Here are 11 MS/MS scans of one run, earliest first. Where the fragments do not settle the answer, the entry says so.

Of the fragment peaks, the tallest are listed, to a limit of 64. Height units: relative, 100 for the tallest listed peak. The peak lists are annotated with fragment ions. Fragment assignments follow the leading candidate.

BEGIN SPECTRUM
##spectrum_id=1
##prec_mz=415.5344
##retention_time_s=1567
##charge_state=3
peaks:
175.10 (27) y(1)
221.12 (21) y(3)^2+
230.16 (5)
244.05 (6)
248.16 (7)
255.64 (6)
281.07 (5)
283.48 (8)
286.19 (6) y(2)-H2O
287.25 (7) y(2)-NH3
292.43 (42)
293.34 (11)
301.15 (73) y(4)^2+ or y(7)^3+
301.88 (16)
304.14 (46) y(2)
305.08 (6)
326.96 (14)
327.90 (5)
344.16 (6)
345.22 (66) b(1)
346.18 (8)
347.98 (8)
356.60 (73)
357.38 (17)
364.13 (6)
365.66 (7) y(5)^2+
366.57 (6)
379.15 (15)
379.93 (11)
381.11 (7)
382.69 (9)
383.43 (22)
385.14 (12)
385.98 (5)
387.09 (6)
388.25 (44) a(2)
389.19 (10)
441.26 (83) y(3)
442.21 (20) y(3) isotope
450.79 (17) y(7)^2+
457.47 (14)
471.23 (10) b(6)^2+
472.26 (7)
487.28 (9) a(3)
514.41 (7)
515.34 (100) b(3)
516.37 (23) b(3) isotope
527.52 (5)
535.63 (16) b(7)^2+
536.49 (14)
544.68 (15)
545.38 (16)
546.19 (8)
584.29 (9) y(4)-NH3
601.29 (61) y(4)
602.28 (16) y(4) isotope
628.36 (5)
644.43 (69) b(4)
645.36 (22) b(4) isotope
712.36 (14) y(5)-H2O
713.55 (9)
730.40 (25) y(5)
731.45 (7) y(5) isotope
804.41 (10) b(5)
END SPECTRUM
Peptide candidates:
#1 [TMT6plex]-DAVEC[Carbamidomethyl]HER (0.99)

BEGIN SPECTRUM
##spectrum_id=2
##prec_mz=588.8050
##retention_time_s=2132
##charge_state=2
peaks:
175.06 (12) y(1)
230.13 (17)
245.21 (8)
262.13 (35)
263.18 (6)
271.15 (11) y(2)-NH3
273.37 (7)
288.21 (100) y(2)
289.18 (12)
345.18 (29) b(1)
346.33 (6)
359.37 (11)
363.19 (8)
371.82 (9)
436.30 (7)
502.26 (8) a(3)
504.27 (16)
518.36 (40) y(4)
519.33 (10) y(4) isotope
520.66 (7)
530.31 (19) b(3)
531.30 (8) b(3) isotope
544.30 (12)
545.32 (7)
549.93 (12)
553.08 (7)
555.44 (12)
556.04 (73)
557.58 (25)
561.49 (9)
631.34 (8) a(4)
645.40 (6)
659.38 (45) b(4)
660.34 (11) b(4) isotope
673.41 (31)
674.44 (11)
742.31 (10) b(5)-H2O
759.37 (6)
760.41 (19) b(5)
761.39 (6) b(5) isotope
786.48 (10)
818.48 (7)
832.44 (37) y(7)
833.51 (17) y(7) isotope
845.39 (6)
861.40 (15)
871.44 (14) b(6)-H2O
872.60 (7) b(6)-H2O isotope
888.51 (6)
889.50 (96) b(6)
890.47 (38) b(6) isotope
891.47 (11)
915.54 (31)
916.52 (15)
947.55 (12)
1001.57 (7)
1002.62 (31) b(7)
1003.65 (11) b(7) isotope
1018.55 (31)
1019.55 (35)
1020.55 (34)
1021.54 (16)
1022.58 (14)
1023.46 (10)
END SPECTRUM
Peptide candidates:
#1 [TMT6plex]-DGQETELR (0.90)

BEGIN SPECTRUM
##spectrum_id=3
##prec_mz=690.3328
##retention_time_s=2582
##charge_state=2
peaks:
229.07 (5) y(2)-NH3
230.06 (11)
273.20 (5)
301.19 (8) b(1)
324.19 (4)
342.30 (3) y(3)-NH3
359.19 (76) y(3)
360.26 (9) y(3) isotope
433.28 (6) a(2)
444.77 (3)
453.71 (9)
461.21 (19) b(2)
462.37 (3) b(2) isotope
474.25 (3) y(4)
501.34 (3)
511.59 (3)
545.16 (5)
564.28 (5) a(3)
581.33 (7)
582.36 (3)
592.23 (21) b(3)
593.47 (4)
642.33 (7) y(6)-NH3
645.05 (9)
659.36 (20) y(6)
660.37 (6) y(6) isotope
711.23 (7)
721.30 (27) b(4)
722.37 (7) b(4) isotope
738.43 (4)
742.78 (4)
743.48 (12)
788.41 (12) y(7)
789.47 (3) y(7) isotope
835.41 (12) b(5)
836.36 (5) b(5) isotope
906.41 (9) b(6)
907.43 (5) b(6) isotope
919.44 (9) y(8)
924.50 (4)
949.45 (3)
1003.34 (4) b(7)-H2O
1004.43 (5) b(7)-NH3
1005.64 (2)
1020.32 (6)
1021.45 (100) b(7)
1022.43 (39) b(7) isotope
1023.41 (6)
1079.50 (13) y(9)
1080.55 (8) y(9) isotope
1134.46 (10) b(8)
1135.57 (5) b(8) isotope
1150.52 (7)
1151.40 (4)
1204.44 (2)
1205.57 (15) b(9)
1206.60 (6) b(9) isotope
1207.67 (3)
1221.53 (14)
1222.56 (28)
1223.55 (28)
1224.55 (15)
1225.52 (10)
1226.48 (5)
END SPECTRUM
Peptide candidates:
#1 [TMT6plex]-AC[Carbamidomethyl]MENADLAR (0.99)

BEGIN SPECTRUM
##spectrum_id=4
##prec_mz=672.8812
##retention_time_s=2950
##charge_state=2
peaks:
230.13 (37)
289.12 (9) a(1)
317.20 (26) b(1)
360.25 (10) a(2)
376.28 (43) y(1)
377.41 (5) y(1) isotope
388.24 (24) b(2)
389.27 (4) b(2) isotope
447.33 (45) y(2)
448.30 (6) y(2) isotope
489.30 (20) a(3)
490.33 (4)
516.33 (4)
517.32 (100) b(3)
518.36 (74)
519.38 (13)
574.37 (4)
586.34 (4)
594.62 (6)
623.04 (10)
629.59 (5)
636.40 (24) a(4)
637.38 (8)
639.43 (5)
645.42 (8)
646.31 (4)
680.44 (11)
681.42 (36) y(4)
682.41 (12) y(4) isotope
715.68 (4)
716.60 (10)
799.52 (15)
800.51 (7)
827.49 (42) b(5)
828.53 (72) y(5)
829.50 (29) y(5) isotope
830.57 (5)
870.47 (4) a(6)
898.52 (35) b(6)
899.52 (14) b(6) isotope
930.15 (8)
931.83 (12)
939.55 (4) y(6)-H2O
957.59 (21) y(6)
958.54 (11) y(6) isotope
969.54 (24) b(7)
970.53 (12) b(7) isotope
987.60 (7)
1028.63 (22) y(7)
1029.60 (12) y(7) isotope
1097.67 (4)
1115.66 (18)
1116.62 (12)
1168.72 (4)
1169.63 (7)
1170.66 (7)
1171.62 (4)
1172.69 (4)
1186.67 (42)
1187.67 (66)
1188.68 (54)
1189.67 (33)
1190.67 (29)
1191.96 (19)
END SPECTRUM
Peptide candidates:
#1 [TMT6plex]-SAEFYAAK[TMT6plex] (0.98)

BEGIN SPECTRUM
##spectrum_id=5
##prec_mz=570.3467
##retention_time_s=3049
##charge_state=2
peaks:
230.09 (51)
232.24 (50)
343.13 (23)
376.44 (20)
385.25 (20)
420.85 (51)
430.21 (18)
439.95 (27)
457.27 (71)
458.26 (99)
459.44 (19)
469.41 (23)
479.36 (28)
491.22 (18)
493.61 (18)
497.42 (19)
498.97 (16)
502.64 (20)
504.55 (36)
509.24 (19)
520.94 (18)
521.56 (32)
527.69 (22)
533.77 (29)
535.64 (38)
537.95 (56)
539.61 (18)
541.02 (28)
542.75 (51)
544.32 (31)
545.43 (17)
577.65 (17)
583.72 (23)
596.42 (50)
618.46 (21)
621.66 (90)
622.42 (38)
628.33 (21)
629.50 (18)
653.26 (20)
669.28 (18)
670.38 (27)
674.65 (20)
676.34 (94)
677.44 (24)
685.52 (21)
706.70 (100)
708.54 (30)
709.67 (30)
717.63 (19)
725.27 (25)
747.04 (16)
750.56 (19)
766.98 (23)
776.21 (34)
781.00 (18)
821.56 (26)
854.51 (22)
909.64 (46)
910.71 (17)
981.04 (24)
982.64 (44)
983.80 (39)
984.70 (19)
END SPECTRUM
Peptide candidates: unknown

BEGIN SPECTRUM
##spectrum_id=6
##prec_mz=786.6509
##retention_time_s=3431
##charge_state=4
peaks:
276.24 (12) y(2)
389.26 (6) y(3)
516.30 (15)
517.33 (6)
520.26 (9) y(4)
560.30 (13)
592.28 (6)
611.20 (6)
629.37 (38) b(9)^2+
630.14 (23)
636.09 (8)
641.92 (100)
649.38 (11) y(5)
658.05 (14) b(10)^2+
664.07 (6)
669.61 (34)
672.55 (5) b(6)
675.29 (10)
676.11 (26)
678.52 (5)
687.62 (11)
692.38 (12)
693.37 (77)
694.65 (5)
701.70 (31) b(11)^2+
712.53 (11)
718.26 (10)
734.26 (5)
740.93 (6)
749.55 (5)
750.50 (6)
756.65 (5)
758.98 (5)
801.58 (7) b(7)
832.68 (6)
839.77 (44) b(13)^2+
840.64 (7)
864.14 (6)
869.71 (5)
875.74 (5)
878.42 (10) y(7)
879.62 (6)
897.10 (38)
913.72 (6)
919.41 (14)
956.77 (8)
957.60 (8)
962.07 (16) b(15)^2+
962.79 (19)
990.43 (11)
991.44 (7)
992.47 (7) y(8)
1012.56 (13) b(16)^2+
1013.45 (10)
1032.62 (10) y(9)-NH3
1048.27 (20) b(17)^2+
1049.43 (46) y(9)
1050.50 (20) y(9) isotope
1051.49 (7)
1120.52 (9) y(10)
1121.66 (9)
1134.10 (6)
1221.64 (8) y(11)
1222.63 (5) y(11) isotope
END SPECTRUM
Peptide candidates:
#1 [TMT6plex]-AAAATGEVK[TMT6plex]GSYLNMTAGNNDEMITR (0.99)

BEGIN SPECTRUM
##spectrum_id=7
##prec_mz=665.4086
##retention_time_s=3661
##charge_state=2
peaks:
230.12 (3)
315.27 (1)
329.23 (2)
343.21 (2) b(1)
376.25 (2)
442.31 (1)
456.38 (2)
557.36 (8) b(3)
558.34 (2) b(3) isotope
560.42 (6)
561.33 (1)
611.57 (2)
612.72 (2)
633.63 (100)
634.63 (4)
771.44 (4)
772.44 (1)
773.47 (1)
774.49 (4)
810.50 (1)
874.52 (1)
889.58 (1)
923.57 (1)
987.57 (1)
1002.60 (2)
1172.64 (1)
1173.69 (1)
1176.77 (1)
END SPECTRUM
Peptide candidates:
#1 [TMT6plex]-LITPIM[Oxidation]LQR (0.55)

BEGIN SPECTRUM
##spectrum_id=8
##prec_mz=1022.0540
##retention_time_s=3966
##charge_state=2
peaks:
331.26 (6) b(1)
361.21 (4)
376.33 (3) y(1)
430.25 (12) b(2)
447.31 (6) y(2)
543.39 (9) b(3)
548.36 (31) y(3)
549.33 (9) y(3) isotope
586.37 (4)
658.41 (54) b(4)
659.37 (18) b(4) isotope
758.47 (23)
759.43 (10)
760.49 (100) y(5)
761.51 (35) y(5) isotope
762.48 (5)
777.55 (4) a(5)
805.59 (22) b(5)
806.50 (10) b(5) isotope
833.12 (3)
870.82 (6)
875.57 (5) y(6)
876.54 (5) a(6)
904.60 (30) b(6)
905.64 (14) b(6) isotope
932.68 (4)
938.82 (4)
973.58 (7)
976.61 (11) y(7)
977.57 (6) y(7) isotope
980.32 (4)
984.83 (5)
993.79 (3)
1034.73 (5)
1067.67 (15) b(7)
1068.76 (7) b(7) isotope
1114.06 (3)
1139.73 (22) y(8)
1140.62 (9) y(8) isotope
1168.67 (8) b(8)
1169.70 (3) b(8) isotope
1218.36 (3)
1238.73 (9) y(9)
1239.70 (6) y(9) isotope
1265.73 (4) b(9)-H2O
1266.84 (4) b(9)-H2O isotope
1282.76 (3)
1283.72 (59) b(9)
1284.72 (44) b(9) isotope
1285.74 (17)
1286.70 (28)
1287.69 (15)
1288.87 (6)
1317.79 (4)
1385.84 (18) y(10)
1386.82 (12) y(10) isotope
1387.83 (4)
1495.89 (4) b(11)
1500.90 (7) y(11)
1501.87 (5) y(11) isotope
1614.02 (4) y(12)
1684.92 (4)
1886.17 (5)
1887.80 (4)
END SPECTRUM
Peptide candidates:
#1 [TMT6plex]-TVIDFVYTDPDTAK[TMT6plex] (0.99)

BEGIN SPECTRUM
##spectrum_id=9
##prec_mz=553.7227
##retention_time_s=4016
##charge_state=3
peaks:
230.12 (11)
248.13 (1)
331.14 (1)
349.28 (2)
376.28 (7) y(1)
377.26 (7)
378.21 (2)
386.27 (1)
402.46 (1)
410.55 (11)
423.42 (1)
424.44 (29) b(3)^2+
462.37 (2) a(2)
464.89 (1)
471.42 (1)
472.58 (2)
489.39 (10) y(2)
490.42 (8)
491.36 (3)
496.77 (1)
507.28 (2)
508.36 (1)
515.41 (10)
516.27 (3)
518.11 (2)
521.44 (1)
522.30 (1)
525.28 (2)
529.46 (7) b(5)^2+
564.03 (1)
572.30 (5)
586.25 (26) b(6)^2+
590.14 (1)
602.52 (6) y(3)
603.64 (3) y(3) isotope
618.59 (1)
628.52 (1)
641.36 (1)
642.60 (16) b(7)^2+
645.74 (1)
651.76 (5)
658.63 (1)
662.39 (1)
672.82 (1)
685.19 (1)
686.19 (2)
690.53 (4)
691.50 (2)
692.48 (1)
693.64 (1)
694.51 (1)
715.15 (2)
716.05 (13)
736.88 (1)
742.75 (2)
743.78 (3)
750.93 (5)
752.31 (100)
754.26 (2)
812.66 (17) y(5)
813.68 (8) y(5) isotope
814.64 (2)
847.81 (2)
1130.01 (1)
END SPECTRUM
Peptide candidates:
#1 [TMT6plex]-FLK[TMT6plex]PLLLK[TMT6plex] (0.95)

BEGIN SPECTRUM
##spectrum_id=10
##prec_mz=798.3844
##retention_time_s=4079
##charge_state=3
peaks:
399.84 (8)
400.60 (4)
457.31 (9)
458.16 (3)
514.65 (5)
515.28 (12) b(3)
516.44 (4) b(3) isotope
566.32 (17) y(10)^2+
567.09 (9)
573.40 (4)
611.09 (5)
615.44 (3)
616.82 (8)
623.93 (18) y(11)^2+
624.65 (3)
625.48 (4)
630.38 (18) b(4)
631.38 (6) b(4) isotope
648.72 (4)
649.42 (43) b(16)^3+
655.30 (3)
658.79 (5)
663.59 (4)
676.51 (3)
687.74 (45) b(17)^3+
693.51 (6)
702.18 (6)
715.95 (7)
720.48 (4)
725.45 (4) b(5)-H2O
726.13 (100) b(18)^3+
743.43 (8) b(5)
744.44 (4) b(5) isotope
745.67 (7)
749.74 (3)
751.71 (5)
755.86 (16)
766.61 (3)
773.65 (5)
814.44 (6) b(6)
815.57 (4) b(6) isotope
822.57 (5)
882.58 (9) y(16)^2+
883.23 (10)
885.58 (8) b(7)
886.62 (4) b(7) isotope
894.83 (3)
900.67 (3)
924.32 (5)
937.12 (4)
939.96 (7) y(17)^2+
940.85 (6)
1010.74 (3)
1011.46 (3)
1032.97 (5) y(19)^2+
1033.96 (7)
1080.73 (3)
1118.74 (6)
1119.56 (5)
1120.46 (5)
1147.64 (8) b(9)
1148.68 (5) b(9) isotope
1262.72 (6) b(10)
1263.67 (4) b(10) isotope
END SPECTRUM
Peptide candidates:
#1 [TMT6plex]-VADDLAAFDDALRARDDDAE (0.98)

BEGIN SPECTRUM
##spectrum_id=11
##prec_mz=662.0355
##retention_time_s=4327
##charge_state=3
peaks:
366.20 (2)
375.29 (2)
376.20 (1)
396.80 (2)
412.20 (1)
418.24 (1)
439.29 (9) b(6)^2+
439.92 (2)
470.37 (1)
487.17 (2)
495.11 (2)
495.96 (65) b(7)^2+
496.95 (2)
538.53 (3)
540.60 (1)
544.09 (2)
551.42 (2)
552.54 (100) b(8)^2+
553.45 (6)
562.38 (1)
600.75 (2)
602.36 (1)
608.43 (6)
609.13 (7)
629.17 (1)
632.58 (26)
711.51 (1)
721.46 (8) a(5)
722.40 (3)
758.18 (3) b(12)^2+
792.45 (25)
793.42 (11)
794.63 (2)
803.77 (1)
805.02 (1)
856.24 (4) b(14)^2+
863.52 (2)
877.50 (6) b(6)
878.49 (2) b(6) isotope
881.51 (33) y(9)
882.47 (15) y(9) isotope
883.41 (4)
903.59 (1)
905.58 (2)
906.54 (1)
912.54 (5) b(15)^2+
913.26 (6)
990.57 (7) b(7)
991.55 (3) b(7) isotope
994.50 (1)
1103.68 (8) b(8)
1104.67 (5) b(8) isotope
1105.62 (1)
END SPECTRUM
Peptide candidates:
#1 [TMT6plex]-STPSFQLIPGQEPVLAA (0.90)

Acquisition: The sample under study is from Pelagomonas calceolata. Sample details: strain: CCMP1756; material: cells; medium: Aquil synthetic seawater; mixed conditions: iron replete, deplete and resupply at high and low light, day and night, plus pooled reference; fraction: 10. Protein digestion was performed with trypsin. Tandem mass spectra were obtained on LTQ Orbitrap Velos by means of CID fragmentation. Expect fragment mass errors of up to 0.5 m/z.